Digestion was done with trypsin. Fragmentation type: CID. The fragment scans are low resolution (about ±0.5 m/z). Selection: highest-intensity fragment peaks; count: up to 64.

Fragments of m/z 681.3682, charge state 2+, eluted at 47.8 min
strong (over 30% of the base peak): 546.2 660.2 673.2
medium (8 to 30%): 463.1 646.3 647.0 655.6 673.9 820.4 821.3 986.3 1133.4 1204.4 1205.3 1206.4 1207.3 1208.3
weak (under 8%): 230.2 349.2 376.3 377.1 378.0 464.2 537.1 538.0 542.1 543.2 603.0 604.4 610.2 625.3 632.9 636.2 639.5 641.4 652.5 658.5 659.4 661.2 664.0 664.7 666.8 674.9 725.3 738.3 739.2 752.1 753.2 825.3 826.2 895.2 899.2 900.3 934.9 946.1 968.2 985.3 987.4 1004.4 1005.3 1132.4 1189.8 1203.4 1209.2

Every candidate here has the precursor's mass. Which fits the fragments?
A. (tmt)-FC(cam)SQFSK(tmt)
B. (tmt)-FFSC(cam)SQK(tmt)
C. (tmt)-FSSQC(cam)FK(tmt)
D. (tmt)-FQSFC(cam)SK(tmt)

(A)
Matching the b and y ions to the spectrum gives 11 for A, 4 for B, 5 for C and 7 for D.

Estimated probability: 0.98
Peak assignments: 376.3 (y1) | 463.1 (y2) | 610.2 (y3) | 738.3 (y4) | 825.3 (y5) | 985.3 (y6) | 377.1 (b1) | 537.1 (b2) | 899.2 (b5) | 986.3 (b6) | 349.2 (a1) | 673.2 (prec-NH3^2+) | 378.0 (b1 M+1) | 987.4 (b6 M+1)